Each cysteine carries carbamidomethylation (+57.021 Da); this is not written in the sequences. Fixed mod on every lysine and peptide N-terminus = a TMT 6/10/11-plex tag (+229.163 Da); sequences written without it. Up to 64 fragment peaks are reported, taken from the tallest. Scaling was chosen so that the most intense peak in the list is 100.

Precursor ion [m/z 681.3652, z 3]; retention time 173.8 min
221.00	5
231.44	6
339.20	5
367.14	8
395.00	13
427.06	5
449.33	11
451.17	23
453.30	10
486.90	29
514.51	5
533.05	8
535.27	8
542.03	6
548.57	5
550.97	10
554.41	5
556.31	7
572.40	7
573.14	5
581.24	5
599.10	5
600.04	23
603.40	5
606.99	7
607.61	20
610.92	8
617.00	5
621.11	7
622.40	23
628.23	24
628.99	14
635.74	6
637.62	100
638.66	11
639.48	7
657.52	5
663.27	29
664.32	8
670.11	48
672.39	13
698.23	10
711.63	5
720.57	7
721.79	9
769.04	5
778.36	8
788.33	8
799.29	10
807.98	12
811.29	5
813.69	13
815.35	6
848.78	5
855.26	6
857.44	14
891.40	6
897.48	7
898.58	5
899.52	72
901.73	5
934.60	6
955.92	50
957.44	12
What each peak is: [(603.40, "b3 +M[Oxidation]PE"), (788.33, "b5 +NA"), (550.97, "b8(2+) +LAQ"), (607.61, "b9(2+) +I"), (721.79, "b11(2+) +ND"), (778.36, "b12(2+) +L"), (899.52, "b15(2+) +ANG"), (955.92, "b16(2+) +I")]
Possible sequences:
* M[Oxidation]PENALAQINDLANGIL (0.90)
Mods: oxidation on M1 | Molecular formula: C85[13C]4H149N22[15N]O29S | Monoisotopic mass: 2041.0717 Da | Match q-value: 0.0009 | Species: Paratrimastix pyriformis | Measured neutral mass: 2041.074 Da | Cleavage: one end was not made by the enzyme | Residues whose order the peaks leave open: M1-E3, N4-A5, L6-Q8, N10-D11, A13-G15

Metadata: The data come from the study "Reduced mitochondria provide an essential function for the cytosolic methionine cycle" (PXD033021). Species sampled: Paratrimastix pyriformis. Sample details: material: cells; tmt channels: differential centrifugation subcellular fractions (LOPIT). The peptides result from digestion with trypsin. Instrument: Orbitrap Fusion, CID. Fragments were measured at unit resolution, so match them within 0.5 m/z.